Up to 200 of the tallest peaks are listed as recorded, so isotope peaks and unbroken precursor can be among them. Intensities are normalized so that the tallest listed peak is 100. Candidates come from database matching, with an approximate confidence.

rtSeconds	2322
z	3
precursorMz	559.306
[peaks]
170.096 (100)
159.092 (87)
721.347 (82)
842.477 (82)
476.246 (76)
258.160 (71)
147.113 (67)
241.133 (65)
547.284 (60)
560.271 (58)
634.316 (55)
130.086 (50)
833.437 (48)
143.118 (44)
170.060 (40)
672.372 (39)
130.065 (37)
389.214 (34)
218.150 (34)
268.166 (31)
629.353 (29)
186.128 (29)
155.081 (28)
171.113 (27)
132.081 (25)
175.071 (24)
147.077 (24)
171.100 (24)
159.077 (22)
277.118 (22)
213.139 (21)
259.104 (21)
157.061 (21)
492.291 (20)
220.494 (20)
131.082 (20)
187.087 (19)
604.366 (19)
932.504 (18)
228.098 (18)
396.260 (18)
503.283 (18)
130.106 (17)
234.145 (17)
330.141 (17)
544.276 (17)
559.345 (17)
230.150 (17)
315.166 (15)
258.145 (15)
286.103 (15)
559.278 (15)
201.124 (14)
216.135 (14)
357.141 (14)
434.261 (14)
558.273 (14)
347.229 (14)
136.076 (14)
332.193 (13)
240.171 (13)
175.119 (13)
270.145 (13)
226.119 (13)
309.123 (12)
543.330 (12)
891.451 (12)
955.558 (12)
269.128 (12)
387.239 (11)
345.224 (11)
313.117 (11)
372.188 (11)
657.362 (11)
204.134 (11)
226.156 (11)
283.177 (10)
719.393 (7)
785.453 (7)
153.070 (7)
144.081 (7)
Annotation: y1-17 130.09, y1 147.11, y2-17 201.12, y2 218.15, b2 226.16, internal-GIS 258.15, internal-SGN 259.10, internal-PGI 268.17, b3 283.18, y3-17 315.17, internal-ASGN 330.14, y3 332.19, y4-17 372.19, y4 389.21, b4 396.26, y5 476.25, internal-IFEL 503.28, b5 543.33, internal-PGIFE 544.28, y6 547.28, y7 634.32, internal-PGIFEL 657.36, b6 672.37, y8 721.35, b7 785.45, b8 842.48, y10 891.45, b9 955.56
Best hit: KPGIFELGISSASGNAK (0.99)
Modifications: none; Theoretical neutral mass: 1674.8941 Da; Backbone bonds with an ion: 15 of 16; Source protein: Complement component C8 beta chain (C8B, A0A3Q2LBD1); Protein positions: 260-276; Residues whose order the peaks leave open: K1-P2

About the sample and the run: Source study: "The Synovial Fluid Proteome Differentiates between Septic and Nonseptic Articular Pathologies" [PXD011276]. Sample species: Equus caballus. Conditions of this sample: material: synovial fluid; health: healthy; collection: post mortem, abattoir; extract: ProteoMiner low-abundance protein enrichment, on-bead tryptic digest. The proteins underwent trypsin digestion. Instrument | Q Exactive.